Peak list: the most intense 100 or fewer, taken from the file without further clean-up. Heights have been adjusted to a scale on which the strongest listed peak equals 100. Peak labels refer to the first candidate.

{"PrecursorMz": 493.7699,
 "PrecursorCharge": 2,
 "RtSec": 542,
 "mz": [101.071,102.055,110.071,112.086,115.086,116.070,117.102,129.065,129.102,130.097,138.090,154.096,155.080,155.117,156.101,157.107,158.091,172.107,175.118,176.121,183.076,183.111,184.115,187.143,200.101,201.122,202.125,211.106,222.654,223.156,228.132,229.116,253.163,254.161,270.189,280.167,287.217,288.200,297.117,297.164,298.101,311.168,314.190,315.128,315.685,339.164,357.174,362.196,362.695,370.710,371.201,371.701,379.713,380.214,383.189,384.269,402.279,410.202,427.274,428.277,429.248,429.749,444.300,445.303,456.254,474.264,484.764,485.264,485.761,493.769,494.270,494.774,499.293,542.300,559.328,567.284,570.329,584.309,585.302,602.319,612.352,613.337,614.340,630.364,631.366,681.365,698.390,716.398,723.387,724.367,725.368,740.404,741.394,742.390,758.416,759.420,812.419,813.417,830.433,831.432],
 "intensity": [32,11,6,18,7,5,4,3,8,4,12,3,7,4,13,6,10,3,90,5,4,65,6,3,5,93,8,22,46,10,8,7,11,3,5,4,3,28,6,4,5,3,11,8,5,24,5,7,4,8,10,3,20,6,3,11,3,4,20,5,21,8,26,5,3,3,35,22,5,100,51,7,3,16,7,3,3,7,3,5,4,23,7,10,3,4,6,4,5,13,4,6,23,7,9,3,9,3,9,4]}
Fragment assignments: 175.118: y1 | 444.300: y3 | 559.328: y4 | 280.167: y4++ | 630.364: y5 | 315.685: y5++ | 758.416: y6 | 379.713: y6++ | 429.248: y7++ | 229.116: b2 | 357.174: b3 | 812.419: b7 | 157.107: y1-H2O | 158.091: y1-NH3 | 314.190: y2-NH3 | 427.274: y3-NH3 | 542.300: y4-NH3 | 612.352: y5-H2O | 613.337: y5-NH3 | 740.404: y6-H2O | 741.394: y6-NH3 | 370.710: y6-H2O++ | 371.201: y6-NH3++ | 211.106: b2-H2O | 339.164: b3-H2O | 410.202: b4-H2O | 102.055: a1 | 201.122: a2 | 484.764: precursor-H2O++ | 493.769: precursor++ | 172.107: internal QA-CO | 200.101: internal QA | 228.132: internal VQ | 270.189: internal IR | 315.128: internal QAD | 456.254: internal ADIR | 101.071: Imm-Q | 112.086: Imm-R-NH3 | 176.121: y1 M+1 | 202.125: a2 M+1 | 371.701: y6-NH3++ M+1 | 380.214: y6++ M+1 | 428.277: y3-NH3 M+1 | 429.749: y7++ M+1 | 445.303: y3 M+1 | 485.264: precursor-H2O++ M+1 | 485.761: precursor-H2O++ M+2 | 494.270: precursor++ M+1 | 494.774: precursor++ M+2 | 614.340: y5-NH3 M+1 | 631.366: y5 M+1 | 759.420: y6 M+1 | 813.417: b7 M+1
Match: EVQADIRR
Estimated confidence: high
Not ruled out: n/a
Modifications: none; Molecular formula: C40H71N15O14; Monoisotopic mass: 985.5305 Da; Error: -5.3 ppm; Matched intensity: 69%; Bond coverage: 6 of 7; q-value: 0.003; Protein's organism: Streptomyces coelicolor; Observed mass: 985.525 Da; Order taken from the database: I6-R7

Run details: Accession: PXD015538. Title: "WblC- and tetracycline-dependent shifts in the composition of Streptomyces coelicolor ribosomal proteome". Sample organism: Streptomyces coelicolor A3(2). Sample conditions: strain: A3(2); material: 70S ribosome fraction; genotype: wild type; treatment: untreated. Cleaved with trypsin. The peptide ions were fragmented by HCD; the mass spectrometer was Q Exactive.